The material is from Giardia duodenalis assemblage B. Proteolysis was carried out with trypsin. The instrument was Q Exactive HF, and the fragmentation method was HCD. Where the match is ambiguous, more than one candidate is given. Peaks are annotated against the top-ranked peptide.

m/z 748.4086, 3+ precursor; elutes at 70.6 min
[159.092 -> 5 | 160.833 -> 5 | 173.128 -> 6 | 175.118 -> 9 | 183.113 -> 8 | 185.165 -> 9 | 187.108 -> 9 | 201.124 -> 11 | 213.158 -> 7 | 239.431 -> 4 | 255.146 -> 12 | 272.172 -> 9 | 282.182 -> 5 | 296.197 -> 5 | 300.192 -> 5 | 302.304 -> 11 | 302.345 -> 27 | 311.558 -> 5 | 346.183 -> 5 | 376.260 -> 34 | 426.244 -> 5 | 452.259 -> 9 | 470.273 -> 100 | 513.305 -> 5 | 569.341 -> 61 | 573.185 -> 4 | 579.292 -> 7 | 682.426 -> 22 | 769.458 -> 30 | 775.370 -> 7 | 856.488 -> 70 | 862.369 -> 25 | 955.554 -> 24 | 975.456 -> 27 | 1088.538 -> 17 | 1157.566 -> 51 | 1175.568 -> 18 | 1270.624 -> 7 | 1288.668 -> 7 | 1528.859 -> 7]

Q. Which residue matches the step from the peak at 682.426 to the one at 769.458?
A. The separation is 87.032, consistent with serine (S) at residue mass 87.032.

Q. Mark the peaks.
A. 175.118 is y1, 272.172 is y2, 470.273 is y4, 569.341 is y5, 682.426 is y6, 769.458 is y7, 856.488 is y8, 955.554 is y9, 862.369 is b8, 975.456 is b9, 1088.538 is b10, 1175.568 is b11, 1288.668 is b12, 255.146 is y2-17, 452.259 is y4-18, 1157.566 is b11-18, 173.128 is int(LS-28), 183.113 is int(LS-18), 185.165 is int(LV-28), 187.108 is int(VS), 201.124 is int(LS), 213.158 is int(LV), 282.182 is int(SLV-18), 300.192 is int(SLV)

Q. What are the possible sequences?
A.
1. LPGFMSNDLLSLVSSLVPTPR (99%)

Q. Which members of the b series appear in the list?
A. b8, b9, b10, b11 and b12.